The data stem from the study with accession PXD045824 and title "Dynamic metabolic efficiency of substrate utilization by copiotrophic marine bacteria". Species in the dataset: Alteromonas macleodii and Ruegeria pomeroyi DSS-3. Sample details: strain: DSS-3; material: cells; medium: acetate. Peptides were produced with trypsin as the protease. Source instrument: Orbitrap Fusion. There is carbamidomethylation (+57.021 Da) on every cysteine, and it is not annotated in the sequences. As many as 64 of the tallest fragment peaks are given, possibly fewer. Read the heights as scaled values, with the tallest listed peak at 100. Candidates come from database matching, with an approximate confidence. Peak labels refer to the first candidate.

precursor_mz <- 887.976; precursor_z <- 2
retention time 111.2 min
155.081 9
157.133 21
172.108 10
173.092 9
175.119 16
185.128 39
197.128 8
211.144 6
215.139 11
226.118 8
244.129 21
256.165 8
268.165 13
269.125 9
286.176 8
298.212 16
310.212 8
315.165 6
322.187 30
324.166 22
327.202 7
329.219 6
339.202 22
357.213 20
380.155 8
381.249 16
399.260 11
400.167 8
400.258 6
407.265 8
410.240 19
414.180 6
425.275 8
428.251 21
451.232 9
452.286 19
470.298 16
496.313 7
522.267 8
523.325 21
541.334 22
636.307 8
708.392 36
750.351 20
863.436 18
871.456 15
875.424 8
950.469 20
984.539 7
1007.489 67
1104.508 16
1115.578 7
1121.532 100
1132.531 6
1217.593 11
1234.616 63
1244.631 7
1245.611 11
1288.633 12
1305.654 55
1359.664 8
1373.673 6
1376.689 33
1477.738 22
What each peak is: y1 = 175.119; y2 = 322.187; y3 = 451.232; y4 = 522.267; y5 = 636.307; y6 = 750.351; y7 = 863.436; y8 = 950.469; y9 = 1007.489; y10 = 1121.532; y11 = 1234.616; y12 = 1305.654; y13 = 1376.689; y14 = 1477.738; b2 = 185.128; b3 = 298.212; b4 = 399.260; b5 = 470.298; b6 = 541.334; y10-NH3 = 1104.508; y11-NH3 = 1217.593; y12-NH3 = 1288.633; y13-NH3 = 1359.664; b4-H2O = 381.249; b5-H2O = 452.286; b6-H2O = 523.325; a2 = 157.133; internal TA-H2O = 155.081; internal TA = 173.092; internal LT-H2O = 197.128; internal LT = 215.139; internal TAA-H2O = 226.118; internal TAA = 244.129; internal AAL = 256.165; internal LTA-H2O = 268.165; internal LTA = 286.176; internal SLN = 315.165; internal LTAA = 357.213
Peptide call: ALLTAALNGSLNNAEFR
Assignment confidence: 99%
Mods: none; Molecular formula: C77H127N23O25; Share of listed intensity explained: 74%; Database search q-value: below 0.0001; Protein's organism: Ruegeria pomeroyi; Neutral mass: 1773.937 Da
Probably co-isolated: GGPGMQEMLYPTSYLK (2+, m/z 886.42): b4 = 269.125; b5 = 400.167; y6 = 708.392; y7 = 871.456; y8 = 984.539; y9 = 1115.578; y10 = 1244.631